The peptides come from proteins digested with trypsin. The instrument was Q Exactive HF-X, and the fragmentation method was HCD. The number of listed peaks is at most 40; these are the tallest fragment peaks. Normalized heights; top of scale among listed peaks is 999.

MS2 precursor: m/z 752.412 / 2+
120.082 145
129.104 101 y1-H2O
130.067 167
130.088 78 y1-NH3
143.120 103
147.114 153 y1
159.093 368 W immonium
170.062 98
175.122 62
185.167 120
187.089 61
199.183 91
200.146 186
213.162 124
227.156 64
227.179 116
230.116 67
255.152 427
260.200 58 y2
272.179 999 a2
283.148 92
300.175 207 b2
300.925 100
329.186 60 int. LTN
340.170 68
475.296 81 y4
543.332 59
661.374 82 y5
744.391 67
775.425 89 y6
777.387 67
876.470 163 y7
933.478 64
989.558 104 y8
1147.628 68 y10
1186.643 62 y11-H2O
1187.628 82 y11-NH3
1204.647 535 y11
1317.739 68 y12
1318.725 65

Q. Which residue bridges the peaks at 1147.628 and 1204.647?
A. The residue mass of glycine (G) is 57.021, which matches the gap of 57.019.

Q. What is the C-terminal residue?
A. Lysine (K).

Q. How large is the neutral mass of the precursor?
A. 1502.809 Da, which is the difference m/z − 1.00728 multiplied by 2.

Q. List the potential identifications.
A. {"WLGGTLTNWNTIK": "near certain, 99%"}

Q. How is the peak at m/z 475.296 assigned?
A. Peak m/z 475.296 -> y4: the last 4 residues (NTIK), charge 1+.

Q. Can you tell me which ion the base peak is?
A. The ion a2 accounts for m/z 272.179: the first 2 residues (WL), charge 1+, minus CO.